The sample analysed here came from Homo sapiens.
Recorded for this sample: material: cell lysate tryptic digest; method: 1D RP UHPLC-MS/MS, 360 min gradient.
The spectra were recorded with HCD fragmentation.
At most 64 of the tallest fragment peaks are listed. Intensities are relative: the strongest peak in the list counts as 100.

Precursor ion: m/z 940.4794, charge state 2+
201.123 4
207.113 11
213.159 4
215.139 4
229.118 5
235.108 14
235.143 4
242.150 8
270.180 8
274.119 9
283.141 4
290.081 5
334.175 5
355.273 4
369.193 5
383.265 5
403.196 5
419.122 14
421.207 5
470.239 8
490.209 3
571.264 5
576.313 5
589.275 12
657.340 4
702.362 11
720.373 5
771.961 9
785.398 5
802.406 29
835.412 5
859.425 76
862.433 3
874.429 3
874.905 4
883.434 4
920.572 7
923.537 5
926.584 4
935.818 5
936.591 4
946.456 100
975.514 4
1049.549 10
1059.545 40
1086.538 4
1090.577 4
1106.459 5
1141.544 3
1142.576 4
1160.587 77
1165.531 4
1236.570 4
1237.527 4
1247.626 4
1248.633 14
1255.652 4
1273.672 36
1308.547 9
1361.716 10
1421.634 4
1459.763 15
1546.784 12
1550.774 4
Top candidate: SFVSWLTLSGPEQSSVR
Match probability: 99%
Modified residues: none
Formula: C84H130N22O27
Precursor mass error: -1.8 ppm
Matched intensity: 68%
Backbone bonds with an ion: 10 of 16
From protein: Golgi-specific brefeldin A-resistance guanine nucleotide exchange factor 1 (GBF1, Q92538)
Location: 1079-1095
Neutral mass: 1878.944 Da
Order taken from the database: S1-F2, P11-E12, Q13-R17
Fragment assignments:
- 201.12: LS internal
- 207.11: a2
- 215.14: LT internal
- 235.11: b2
- 274.12: SW internal
- 334.18: b3
- 403.20: b4-H2O
- 421.21: b4
- 576.31: y5
- 589.28: b5-H2O
- 702.36: b6-H2O
- 720.37: b6
- 802.41: y7
- 859.43: y8
- 946.46: y9
- 1059.55: y10
- 1142.58: y11-H2O
- 1160.59: y11
- 1255.65: y12-H2O
- 1273.67: y12
- 1459.76: y13
- 1546.78: y14